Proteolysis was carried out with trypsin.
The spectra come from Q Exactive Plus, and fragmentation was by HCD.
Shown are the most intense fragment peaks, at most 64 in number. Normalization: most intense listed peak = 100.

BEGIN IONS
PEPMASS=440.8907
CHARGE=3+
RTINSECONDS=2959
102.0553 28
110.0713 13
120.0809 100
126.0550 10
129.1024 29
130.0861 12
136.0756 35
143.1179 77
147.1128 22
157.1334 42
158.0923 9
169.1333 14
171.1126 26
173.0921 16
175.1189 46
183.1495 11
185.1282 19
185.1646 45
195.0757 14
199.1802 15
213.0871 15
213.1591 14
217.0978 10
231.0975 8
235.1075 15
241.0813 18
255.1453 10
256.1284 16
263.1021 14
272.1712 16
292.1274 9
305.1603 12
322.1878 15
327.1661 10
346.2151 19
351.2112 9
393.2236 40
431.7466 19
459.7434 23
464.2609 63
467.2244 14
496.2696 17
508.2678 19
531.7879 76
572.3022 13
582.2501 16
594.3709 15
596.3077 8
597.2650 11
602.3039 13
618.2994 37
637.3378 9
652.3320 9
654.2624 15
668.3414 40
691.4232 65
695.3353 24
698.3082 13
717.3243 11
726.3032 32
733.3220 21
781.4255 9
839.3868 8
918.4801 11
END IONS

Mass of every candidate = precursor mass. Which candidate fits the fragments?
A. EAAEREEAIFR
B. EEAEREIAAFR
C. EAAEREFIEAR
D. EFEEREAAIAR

The answer is B, EEAEREIAAFR. b and y ions matched to peaks: 3 for A, 8 for B, 2 for C and 2 for D.

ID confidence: 0.99
Peak identities: 120.0809 (F immonium) | 531.7879 (y9++) | 464.2609 (y4) | 175.1189 (y1) | 393.2236 (y3) | 726.3032 (b6-H2O) | 102.0553 (a1) | 431.7466 (y7++) | 241.0813 (b2-H2O) | 496.2696 (y8++) | 322.1878 (y2) | 305.1603 (y2-NH3) | 597.2650 (b5-H2O) | 158.0923 (y1-NH3) | 596.3077 (y10++) | 231.0975 (a2) | 839.3868 (b7-H2O)